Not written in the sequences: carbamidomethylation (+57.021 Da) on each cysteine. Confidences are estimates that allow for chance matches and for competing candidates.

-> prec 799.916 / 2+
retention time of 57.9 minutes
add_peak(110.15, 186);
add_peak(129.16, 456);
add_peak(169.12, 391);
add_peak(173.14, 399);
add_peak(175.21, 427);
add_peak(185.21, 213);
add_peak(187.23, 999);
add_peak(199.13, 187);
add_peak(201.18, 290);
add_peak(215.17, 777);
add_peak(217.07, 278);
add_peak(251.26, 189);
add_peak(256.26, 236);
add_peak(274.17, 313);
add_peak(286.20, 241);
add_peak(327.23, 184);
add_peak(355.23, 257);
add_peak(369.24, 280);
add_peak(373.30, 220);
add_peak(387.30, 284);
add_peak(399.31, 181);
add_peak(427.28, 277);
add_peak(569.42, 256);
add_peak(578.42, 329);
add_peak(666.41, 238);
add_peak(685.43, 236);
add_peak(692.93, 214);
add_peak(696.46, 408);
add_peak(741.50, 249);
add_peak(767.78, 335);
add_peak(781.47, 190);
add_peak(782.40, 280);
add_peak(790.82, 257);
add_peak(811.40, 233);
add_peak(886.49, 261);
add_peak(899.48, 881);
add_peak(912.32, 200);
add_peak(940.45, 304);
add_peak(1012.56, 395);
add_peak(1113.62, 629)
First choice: IGDTVTIGTYSGTVSK (confidence 90%)
Theoretical neutral mass: 1597.8199 Da; Bonds covered: 7 of 15; Neutral mass: 1597.817 Da
Labelled peaks: [(129.16, "y1-H2O"), (286.20, "b3"), (369.24, "b4-H2O"), (387.30, "b4"), (569.42, "b6-H2O"), (578.42, "y6"), (741.50, "y7"), (790.82, "precursor-H2O++"), (899.48, "y9"), (1012.56, "y10"), (1113.62, "y11")]

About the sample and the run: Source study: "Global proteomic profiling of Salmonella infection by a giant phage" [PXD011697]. Source organism: Salmonella phage SPN3US. Sample details: material: cells; medium: M9CA medium with glucose. Cleavage enzyme: trypsin. Tandem mass spectra were obtained on Orbitrap Fusion Lumos. Fragment m/z values are accurate only to about 0.5.